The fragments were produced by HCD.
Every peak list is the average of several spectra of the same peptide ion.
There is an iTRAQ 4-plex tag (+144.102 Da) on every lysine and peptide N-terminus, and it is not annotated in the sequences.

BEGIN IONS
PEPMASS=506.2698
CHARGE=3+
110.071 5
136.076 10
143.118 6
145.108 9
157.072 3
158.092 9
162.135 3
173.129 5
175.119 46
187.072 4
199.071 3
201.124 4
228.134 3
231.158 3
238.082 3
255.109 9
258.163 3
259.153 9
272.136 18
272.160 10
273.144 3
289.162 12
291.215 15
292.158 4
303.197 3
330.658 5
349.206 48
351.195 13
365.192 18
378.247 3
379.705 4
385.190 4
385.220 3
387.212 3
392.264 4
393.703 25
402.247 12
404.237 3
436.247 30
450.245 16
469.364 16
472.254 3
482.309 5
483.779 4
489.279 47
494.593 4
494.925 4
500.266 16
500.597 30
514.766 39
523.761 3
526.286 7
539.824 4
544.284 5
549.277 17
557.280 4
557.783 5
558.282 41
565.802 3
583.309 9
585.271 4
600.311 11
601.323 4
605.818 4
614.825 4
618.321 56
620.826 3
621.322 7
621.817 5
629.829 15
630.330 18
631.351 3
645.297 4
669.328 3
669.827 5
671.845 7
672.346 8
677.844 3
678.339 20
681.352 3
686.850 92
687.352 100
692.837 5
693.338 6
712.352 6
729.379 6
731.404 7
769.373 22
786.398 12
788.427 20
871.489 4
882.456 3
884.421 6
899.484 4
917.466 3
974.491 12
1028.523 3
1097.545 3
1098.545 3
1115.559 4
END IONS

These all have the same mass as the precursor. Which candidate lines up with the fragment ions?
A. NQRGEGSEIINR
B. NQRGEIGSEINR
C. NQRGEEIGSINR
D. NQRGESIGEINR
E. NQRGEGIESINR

Option E: NQRGEGIESINR.

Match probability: 99%
Peak labels: {"intact tag": 145.108, "y1-NH3": 158.092, "int. SI-CO": 173.129, "y1": 175.119, "int. GE": 187.072, "int. SI": 201.124, "int. IN": 228.134, "a1": 231.158, "b1": 259.153, "y2-NH3": 272.136, "b3^2": 272.160, "y2-NH3+i": 273.144, "y2": 289.162, "b4-NH3^2": 292.158, "b5^2": 365.192, "b6-NH3^2": 385.190, "y3-NH3": 385.220, "b2": 387.212, "b6^2": 393.703, "y3": 402.247, "b7^2": 450.245, "y4-NH3": 472.254, "y4": 489.279, "precursor-H2O^3": 500.266, "precursor-NH3^3": 500.597, "b8^2": 514.766, "b3-NH3": 526.286, "b9-H2O^2": 549.277, "b9^2": 558.282, "y10^2": 565.802, "b4-NH3": 583.309, "b10-H2O^2": 605.818, "b10^2": 614.825, "y5": 618.321, "y11-H2O^2": 620.826, "y11^2": 629.829, "y11^2+i": 630.330, "b11^2": 671.845, "b11^2+i": 672.346, "b5-NH3": 712.352, "b5": 729.379, "y6": 731.404, "b6-NH3": 769.373, "b6": 786.398, "y7": 788.427, "a7": 871.489, "b7-NH3": 882.456, "b7": 899.484, "y8": 917.466, "y9": 974.491, "b8": 1028.523, "b9-H2O": 1097.545, "b9-H2O+i": 1098.545, "b9": 1115.559}